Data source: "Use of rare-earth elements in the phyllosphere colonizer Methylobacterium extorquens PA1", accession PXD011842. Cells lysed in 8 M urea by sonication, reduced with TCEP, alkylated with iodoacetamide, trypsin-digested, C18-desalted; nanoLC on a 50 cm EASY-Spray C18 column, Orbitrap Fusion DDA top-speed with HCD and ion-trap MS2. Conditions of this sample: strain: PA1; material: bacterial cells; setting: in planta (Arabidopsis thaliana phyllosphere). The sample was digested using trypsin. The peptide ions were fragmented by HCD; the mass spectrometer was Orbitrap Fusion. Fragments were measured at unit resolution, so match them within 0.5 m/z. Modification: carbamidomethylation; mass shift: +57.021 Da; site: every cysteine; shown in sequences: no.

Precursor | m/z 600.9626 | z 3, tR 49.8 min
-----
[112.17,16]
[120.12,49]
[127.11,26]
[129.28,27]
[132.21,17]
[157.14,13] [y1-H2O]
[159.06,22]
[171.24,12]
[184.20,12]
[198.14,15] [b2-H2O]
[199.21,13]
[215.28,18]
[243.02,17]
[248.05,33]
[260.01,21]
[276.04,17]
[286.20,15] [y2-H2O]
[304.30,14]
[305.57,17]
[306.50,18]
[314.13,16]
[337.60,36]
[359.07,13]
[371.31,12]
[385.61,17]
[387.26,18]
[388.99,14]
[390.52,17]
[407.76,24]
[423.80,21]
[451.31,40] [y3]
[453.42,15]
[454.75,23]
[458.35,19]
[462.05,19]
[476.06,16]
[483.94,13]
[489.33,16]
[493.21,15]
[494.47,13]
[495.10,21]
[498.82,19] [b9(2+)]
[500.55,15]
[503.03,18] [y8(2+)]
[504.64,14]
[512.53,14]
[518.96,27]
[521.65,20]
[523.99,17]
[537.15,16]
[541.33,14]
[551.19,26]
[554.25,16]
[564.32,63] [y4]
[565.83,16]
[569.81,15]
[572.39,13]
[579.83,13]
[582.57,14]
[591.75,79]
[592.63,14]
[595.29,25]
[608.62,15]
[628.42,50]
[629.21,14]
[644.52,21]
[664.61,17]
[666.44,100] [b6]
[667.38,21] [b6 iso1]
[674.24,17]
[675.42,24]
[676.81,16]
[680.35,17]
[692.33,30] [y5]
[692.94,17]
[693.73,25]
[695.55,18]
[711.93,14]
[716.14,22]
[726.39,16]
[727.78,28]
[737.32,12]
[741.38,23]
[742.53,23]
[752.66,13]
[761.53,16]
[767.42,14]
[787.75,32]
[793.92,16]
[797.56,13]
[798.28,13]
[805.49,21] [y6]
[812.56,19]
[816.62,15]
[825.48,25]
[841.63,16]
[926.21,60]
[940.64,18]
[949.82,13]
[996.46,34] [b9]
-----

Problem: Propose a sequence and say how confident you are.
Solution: NTHALEMQALQIM[Oxidation]ER (very high)

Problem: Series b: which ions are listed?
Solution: b6 and b9.

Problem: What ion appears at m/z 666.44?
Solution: Peak m/z 666.44 -> b6: the first 6 residues (NTHALE), charge 1+.

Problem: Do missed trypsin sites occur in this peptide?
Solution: No missed sites.

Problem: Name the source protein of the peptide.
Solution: Uncharacterized protein (TK0001_3013, A0A2N9AQH5), residues 15 to 29 (shared; other genes: 1).